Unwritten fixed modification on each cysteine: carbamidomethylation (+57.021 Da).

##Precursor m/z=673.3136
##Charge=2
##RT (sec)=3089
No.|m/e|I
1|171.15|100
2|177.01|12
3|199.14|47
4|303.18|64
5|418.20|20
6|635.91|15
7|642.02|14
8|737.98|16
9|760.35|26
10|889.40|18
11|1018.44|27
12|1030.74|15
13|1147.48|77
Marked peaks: a2 at 171.15, b2 at 199.14, y2 at 303.18, y3 at 418.20, y6 at 760.35, y7 at 889.40, y8 at 1018.44, y9 at 1147.48
Match: VVEEENEVDQR
Certainty: 99%
Monoisotopic mass: 1344.6157 Da
Observed mass: 1344.613 Da
Residues whose order the peaks leave open: N6-V8, Q10-R11

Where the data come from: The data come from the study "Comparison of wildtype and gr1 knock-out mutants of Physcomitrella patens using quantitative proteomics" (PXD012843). The origin of the sample is Physcomitrium patens. Conditions of this sample: material: protonema; treatment: high light; time: 1 h; mixed genotypes: wild type background (plastid roGFP2 sensor line) and gr1 knockout. The digestion used trypsin. MS instrument: Q Exactive | fragmentation: HCD.